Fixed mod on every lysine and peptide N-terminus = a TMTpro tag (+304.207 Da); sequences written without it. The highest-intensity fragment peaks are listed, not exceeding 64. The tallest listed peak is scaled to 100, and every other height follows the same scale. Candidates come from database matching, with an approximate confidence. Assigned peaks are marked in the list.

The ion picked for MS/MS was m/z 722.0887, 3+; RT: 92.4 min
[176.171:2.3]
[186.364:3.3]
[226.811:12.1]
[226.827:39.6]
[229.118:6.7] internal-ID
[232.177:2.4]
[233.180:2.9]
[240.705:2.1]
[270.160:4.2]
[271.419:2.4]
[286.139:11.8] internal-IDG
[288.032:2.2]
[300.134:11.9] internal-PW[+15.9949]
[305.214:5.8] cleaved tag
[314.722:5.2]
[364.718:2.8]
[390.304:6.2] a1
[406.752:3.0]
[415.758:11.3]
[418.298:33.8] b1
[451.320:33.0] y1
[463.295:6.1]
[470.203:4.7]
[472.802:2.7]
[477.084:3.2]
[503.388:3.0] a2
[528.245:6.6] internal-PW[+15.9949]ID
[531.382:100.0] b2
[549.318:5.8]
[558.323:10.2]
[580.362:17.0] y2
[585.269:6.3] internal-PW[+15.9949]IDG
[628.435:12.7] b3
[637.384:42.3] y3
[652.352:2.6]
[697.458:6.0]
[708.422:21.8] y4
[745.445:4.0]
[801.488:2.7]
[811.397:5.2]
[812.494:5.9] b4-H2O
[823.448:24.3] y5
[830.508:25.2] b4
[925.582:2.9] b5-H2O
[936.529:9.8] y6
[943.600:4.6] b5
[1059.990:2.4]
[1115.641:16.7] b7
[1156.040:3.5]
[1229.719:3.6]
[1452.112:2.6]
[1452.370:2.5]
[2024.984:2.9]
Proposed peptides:
* LLPW[+15.9949]IDGLLDAGEK 90%
PTMs: oxidation on W4; Chemical formula: C88[13C]14H164N18[15N]4O28; Calculated monoisotopic mass: 2163.2437 Da; Error: +0.3 ppm; Share of listed intensity explained: 71%; Precursor neutral mass: 2163.244 Da

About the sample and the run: Protease for the digest: trypsin. The mass spectrometer was Orbitrap Fusion Lumos.